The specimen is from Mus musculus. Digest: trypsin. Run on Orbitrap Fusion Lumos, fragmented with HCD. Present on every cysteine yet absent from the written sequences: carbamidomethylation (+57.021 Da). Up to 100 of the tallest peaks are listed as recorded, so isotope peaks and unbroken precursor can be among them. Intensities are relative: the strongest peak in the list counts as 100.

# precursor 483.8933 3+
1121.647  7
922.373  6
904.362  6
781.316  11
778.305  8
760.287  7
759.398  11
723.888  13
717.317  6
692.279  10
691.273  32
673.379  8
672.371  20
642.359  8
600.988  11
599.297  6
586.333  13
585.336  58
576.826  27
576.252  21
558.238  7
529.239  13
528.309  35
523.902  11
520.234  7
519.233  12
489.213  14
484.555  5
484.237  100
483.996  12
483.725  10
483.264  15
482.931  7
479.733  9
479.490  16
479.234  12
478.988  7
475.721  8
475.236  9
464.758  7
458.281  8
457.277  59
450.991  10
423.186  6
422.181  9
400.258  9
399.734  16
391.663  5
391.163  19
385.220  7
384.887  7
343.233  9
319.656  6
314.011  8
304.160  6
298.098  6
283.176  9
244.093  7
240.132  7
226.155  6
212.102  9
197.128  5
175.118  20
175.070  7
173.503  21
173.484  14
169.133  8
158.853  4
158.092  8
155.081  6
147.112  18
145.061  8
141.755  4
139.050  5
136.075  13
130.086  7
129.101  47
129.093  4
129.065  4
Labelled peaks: 129.065 -> int GA | 129.101 -> y1-H2O | 130.086 -> y1-NH3 | 145.061 -> int SG | 147.112 -> y1 | 155.081 -> int GP | 169.133 -> int PV-CO | 175.070 -> int SS | 197.128 -> int PV | 212.102 -> int GGP | 343.233 -> y3 | 400.258 -> y4 | 457.277 -> y5 | 458.281 -> y5 13C | 489.213 -> b4 | 528.309 -> y6 | 558.238 -> b5-H2O | 576.252 -> b5 | 585.336 -> y7 | 672.371 -> y8 | 673.379 -> y8 13C | 691.273 -> b6 | 692.279 -> b6 13C | 759.398 -> y9 | 760.287 -> b7-H2O | 778.305 -> b7 | 904.362 -> b9-H2O | 922.373 -> b9
Leading candidate: KMNDSN[+0.9840]SSGAGGPVK (secure, 98%)
Elemental formula: C57H96N18O24S
Monoisotopic mass: 1448.6566 Da
Share of listed intensity explained: 43%
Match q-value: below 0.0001
From protein: Ras-related protein Rab-8B (Rab8b, P61028)
Protein positions: 176-190
Observed mass: 1448.658 Da
Residues the ladder does not order: K1-D4, P13-V14